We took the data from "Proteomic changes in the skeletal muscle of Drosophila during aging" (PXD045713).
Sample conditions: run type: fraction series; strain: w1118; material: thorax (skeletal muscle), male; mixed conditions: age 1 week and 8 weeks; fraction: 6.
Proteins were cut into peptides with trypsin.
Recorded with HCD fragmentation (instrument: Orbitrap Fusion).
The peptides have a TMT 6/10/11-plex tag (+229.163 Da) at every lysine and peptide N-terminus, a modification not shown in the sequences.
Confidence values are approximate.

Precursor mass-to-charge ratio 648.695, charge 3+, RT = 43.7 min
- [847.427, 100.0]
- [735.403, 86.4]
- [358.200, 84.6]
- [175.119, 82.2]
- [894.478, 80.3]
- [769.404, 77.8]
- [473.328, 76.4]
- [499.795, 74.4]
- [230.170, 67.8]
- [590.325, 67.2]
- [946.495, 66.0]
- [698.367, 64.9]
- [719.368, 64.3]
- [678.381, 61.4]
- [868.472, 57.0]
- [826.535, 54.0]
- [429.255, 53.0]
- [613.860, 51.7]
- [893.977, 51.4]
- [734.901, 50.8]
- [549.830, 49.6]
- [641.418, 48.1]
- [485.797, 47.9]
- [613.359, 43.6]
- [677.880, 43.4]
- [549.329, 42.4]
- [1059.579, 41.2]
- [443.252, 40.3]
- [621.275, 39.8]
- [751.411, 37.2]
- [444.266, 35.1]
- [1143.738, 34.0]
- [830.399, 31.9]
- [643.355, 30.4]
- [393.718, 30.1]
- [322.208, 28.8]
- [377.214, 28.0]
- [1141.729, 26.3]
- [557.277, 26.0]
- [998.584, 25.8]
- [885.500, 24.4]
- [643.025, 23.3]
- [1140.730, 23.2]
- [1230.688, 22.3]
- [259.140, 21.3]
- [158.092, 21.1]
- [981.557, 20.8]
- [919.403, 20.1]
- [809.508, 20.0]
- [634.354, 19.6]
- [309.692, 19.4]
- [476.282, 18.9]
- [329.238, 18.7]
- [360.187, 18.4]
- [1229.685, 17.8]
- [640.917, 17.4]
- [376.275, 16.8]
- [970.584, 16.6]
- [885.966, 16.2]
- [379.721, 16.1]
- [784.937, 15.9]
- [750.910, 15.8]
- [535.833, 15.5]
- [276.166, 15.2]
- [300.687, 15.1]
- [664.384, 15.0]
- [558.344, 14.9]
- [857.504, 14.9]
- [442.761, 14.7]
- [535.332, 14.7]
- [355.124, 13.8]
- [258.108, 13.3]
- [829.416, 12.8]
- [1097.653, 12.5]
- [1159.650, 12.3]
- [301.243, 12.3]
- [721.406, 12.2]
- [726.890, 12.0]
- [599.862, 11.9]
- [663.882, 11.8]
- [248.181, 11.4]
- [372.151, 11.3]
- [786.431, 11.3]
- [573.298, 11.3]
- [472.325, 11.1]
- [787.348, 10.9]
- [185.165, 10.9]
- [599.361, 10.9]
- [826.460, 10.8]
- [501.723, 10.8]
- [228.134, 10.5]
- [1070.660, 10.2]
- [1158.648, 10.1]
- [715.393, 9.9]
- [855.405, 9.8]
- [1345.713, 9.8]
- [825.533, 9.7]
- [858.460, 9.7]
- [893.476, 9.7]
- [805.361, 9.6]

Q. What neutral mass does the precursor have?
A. 1943.063 Da. Working: subtract the proton mass 1.00728 from the m/z, then multiply by 3.

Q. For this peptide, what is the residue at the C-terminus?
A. R (arginine).

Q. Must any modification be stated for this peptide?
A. No, none to report.

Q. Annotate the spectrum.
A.
m/z 175.119: y1 +R
m/z 276.166: y2 +T
m/z 377.214: y3 +T
m/z 476.282: y4 +V
m/z 590.325: y5 +N
m/z 719.368: y6 +E
m/z 360.187: y6(2+)
m/z 847.427: y7 +Q
m/z 946.495: y8 +V
m/z 1059.579: y9 +L
m/z 1158.648: y10 +V
m/z 1229.685: y11 +A
m/z 750.910: y13(2+) +RD
m/z 329.238: b1 +V
m/z 444.266: b2 +D
m/z 300.687: b3(2+) +R
m/z 715.393: b4 +D
m/z 358.200: b4(2+)
m/z 786.431: b5 +A
m/z 393.718: b5(2+)
m/z 885.500: b6 +V
m/z 443.252: b6(2+)
m/z 998.584: b7 +L
m/z 499.795: b7(2+)
m/z 1097.653: b8 +V
m/z 549.329: b8(2+)
m/z 613.359: b9(2+) +Q
m/z 677.880: b10(2+) +E
m/z 734.901: b11(2+) +N
m/z 158.092: y1-17
m/z 259.140: y2-17
m/z 573.298: y5-17
m/z 829.416: y7-18
m/z 830.399: y7-17
m/z 698.367: b4-17
m/z 769.404: b5-17
m/z 868.472: b6-17
m/z 981.557: b7-17
m/z 301.243: a1
m/z 857.504: a6
m/z 970.584: a7
m/z 643.025: parent-17(3+)
m/z 228.134: internal VQ
m/z 258.108: internal QE
m/z 372.151: internal QEN
m/z 230.170: cleaved tag
m/z 549.830: b8(2+) isotope
m/z 613.860: b9(2+) isotope
m/z 643.355: parent-17(3+) isotope
m/z 678.381: b10(2+) isotope
m/z 735.403: b11(2+) isotope
m/z 1159.650: y10 isotope
m/z 1230.688: y11 isotope

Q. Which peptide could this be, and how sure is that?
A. {"VDRDAVLVQENVTTR": "99%"}

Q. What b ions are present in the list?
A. b1, b2, b3, b4, b5, b6, b7, b8, b9, b10 and b11.

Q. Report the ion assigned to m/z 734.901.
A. The annotation at m/z 734.901 is b11(2+), which stands for the first 11 residues (VDRDAVLVQEN), charge 2+.

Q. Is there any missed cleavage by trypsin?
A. 1 missed: after R3.

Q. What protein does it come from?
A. Uncharacterized protein, isoform D (Dmel\CG31974, M9PDQ9), residues 133 to 147.